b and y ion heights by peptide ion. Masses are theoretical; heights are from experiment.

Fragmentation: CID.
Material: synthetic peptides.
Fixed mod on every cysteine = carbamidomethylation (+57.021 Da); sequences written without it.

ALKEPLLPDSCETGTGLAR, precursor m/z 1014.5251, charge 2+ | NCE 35
m/z 1715.827: 5 "y16"; m/z 1586.784: 47 "y15"; m/z 1489.732: 1 "y14"; m/z 1376.647: 11 "y13"; m/z 1353.672: 2 "b12"; m/z 1263.563: 100 "y12"; m/z 1166.511: 2 "y11"; m/z 1051.484: 17 "y10"; m/z 979.007: 4 "y18^2+"; m/z 977.567: 8 "b9"
m/z 964.452: 2 "y9"; m/z 922.465: 12 "y17^2+"; m/z 858.417: 3 "y16^2+"; m/z 804.421: 1 "y8"; m/z 793.896: 5 "y15^2+"; m/z 765.487: 23 "b7"; m/z 688.827: 2 "y13^2+"; m/z 675.378: 4 "y7"; m/z 652.403: 2 "b6"; m/z 632.285: 3 "y12^2+"
m/z 574.331: 1 "y6"; m/z 442.266: 15 "b4"

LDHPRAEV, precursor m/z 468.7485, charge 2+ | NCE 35
m/z 819.411: 2 "b7"; m/z 708.379: 9 "y6"; m/z 571.320: 77 "y5"; m/z 474.267: 2 "y4"; m/z 412.206: 10 "y7^2+"; m/z 410.209: 19 "b7^2+"; m/z 366.177: 26 "b3"; m/z 354.693: 100 "y6^2+"; m/z 345.688: 7 "b6^2+"; m/z 229.118: 3 "b2"

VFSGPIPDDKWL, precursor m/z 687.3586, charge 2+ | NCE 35
m/z 1242.615: 6 "b11"; m/z 1127.573: 21 "y10"; m/z 1056.536: 18 "b10"; m/z 1040.541: 11 "y9"; m/z 983.520: 11 "y8"; m/z 928.441: 4 "b9"; m/z 886.467: 2 "y7"; m/z 813.414: 4 "b8"; m/z 773.383: 100 "y6"; m/z 676.330: 2 "y5"
m/z 637.824: 5 "y11^2+"; m/z 621.811: 42 "b11^2+"; m/z 601.334: 37 "b6"; m/z 564.290: 13 "y10^2+"; m/z 561.303: 5 "y4"; m/z 528.772: 1 "b10^2+"; m/z 520.774: 2 "y9^2+"; m/z 492.263: 2 "y8^2+"; m/z 488.250: 1 "b5"; m/z 446.276: 4 "y3"
m/z 391.198: 1 "b4"; m/z 334.176: 3 "b3"; m/z 318.181: 6 "y2"; m/z 247.144: 4 "b2"

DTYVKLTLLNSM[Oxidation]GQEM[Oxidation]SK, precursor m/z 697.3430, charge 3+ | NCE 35
m/z 1248.683: 4 "b11"; m/z 1161.651: 8 "b10"; m/z 1047.609: 16 "b9"; m/z 1043.413: 15 "y9"; m/z 987.997: 1 "y17^2+"; m/z 972.458: 23 "b17^2+"; m/z 937.474: 21 "y16^2+"; m/z 934.524: 19 "b8"; m/z 929.370: 21 "y8"; m/z 928.942: 14 "b16^2+"
m/z 855.424: 27 "b15^2+"; m/z 842.338: 21 "y7"; m/z 821.440: 18 "b7"; m/z 806.408: 14 "y14^2+"; m/z 790.903: 11 "b14^2+"; m/z 742.360: 10 "y13^2+"; m/z 726.874: 8 "b13^2+"; m/z 720.393: 7 "b6"; m/z 685.818: 100 "y12^2+"; m/z 638.281: 16 "y5"
m/z 635.294: 29 "y11^2+"; m/z 624.845: 16 "b11^2+"; m/z 607.309: 10 "b5"; m/z 581.329: 8 "b10^2+"; m/z 578.752: 14 "y10^2+"; m/z 524.308: 10 "b9^2+"; m/z 522.210: 21 "y9^2+"; m/z 510.223: 15 "y4"; m/z 479.214: 7 "b4"; m/z 467.766: 1 "b8^2+"
m/z 465.189: 19 "y8^2+"; m/z 421.673: 5 "y7^2+"; m/z 411.224: 4 "b7^2+"; m/z 381.180: 5 "y3"; m/z 380.145: 5 "b3"; m/z 234.145: 4 "y2"; m/z 217.082: 1 "b2"

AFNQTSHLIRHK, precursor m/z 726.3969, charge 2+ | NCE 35
m/z 1305.681: 12 "b11"; m/z 1233.681: 2 "y10"; m/z 1168.622: 54 "b10"; m/z 1119.638: 7 "y9"; m/z 1012.521: 61 "b9"; m/z 991.580: 32 "y8"; m/z 899.437: 46 "b8"; m/z 890.532: 37 "y7"; m/z 803.500: 32 "y6"; m/z 786.353: 22 "b7"
m/z 690.878: 7 "y11^2+"; m/z 666.441: 34 "y5"; m/z 653.344: 100 "b11^2+"; m/z 649.294: 7 "b6"; m/z 617.344: 44 "y10^2+"; m/z 584.815: 34 "b10^2+"; m/z 562.262: 7 "b5"; m/z 560.323: 5 "y9^2+"; m/z 553.357: 49 "y4"; m/z 496.293: 2 "y8^2+"
m/z 461.214: 5 "b4"; m/z 440.273: 51 "y3"; m/z 333.156: 5 "b3"; m/z 284.172: 10 "y2"

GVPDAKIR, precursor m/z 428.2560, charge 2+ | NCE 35
m/z 699.415: 9 "y6"; m/z 487.335: 3 "y4"; m/z 416.298: 1 "y3"; m/z 350.211: 100 "y6^2+"; m/z 341.200: 2 "b7^2+"; m/z 175.119: 1 "y1"; m/z 157.097: 1 "b2"

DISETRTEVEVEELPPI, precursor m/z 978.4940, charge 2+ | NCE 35
m/z 1630.781: 100 "b14"; m/z 1517.697: 6 "b13"; m/z 1511.795: 1 "y13"; m/z 1388.654: 5 "b12"; m/z 1259.611: 24 "b11"; m/z 1254.646: 2 "y11"; m/z 1160.543: 7 "b10"; m/z 1031.500: 12 "b9"; m/z 1024.556: 3 "y9"; m/z 932.432: 6 "b8"
m/z 925.488: 11 "y8"; m/z 920.981: 15 "y16^2+"; m/z 912.947: 20 "b16^2+"; m/z 864.439: 11 "y15^2+"; m/z 820.923: 1 "y14^2+"; m/z 815.894: 10 "b14^2+"; m/z 803.389: 2 "b7"; m/z 796.445: 4 "y7"; m/z 759.352: 8 "b13^2+"; m/z 705.877: 2 "y12^2+"
m/z 702.342: 2 "b6"; m/z 697.377: 8 "y6"; m/z 694.831: 3 "b12^2+"; m/z 630.309: 3 "b11^2+"; m/z 568.334: 2 "y5"; m/z 439.292: 3 "y4"; m/z 326.207: 49 "y3"

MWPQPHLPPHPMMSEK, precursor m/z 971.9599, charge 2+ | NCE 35
m/z 1625.793: 6 "y14"; m/z 1580.732: 2 "b13"; m/z 1449.692: 1 "b12"; m/z 1400.681: 31 "y12"; m/z 1303.629: 2 "y11"; m/z 1221.599: 9 "b10"; m/z 1166.570: 8 "y10"; m/z 1053.486: 80 "y9"; m/z 956.433: 3 "y8"; m/z 906.440: 6 "y15^2+"
m/z 898.907: 7 "b15^2+"; m/z 890.434: 37 "b7"; m/z 859.380: 4 "y7"; m/z 834.386: 1 "b14^2+"; m/z 813.400: 100 "y14^2+"; m/z 790.870: 1 "b13^2+"; m/z 777.350: 3 "b6"; m/z 722.321: 11 "y6"; m/z 700.844: 20 "y12^2+"; m/z 543.238: 2 "b4"

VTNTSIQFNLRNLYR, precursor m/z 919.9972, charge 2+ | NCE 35
m/z 1664.875: 100 "b14"; m/z 1638.871: 6 "y13"; m/z 1524.828: 2 "y12"; m/z 1501.812: 30 "b13"; m/z 1423.781: 8 "y11"; m/z 1388.728: 22 "b12"; m/z 1336.748: 8 "y10"; m/z 1274.685: 46 "b11"; m/z 1223.664: 18 "y9"; m/z 1118.584: 10 "b10"
m/z 1095.606: 14 "y8"; m/z 1005.500: 6 "b9"; m/z 948.537: 12 "y7"; m/z 870.463: 14 "y14^2+"; m/z 834.494: 16 "y6"; m/z 832.941: 8 "b14^2+"; m/z 819.939: 44 "y13^2+"; m/z 762.918: 44 "y12^2+"; m/z 751.410: 10 "b13^2+"; m/z 744.389: 12 "b7"
m/z 721.410: 12 "y5"; m/z 712.394: 34 "y11^2+"; m/z 694.868: 6 "b12^2+"; m/z 668.878: 36 "y10^2+"; m/z 637.846: 4 "b11^2+"; m/z 616.330: 14 "b6"; m/z 612.336: 24 "y9^2+"; m/z 565.309: 68 "y4"; m/z 548.307: 32 "y8^2+"; m/z 503.246: 4 "b5"
m/z 474.772: 6 "y7^2+"; m/z 451.266: 16 "y3"; m/z 416.214: 10 "b4"; m/z 338.182: 12 "y2"; m/z 315.166: 4 "b3"

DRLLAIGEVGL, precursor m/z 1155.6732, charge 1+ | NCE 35
m/z 1040.646: 100 "y10"; m/z 1024.579: 6 "b10"; m/z 967.557: 3 "b9"; m/z 868.489: 15 "b8"; m/z 739.446: 2 "b7"; m/z 682.425: 1 "b6"; m/z 569.341: 2 "b5"

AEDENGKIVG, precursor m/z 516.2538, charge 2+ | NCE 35
m/z 857.400: 58 "b8"; m/z 831.421: 19 "y8"; m/z 744.316: 9 "b7"; m/z 716.394: 4 "y7"; m/z 616.221: 2 "b6"; m/z 587.351: 9 "y6"; m/z 559.199: 5 "b5"; m/z 480.735: 3 "y9^2+"; m/z 478.738: 100 "b9^2+"; m/z 473.308: 6 "y5"
m/z 445.157: 6 "b4"; m/z 429.204: 15 "b8^2+"; m/z 416.287: 11 "y4"; m/z 358.701: 3 "y7^2+"; m/z 316.114: 4 "b3"; m/z 288.192: 2 "y3"; m/z 201.087: 10 "b2"; m/z 175.108: 10 "y2"

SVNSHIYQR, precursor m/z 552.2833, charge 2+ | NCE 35
m/z 929.448: 20 "b8"; m/z 917.459: 32 "y7"; m/z 803.416: 27 "y6"; m/z 801.389: 6 "b7"; m/z 716.384: 34 "y5"; m/z 638.326: 23 "b6"; m/z 579.325: 46 "y4"; m/z 525.242: 28 "b5"; m/z 508.767: 10 "y8^2+"; m/z 466.241: 62 "y3"
m/z 465.227: 2 "b8^2+"; m/z 459.233: 100 "y7^2+"; m/z 402.212: 13 "y6^2+"; m/z 401.198: 1 "b7^2+"; m/z 388.183: 4 "b4"; m/z 358.696: 23 "y5^2+"; m/z 303.178: 11 "y2"; m/z 301.151: 4 "b3"; m/z 187.108: 8 "b2"; m/z 175.119: 25 "y1"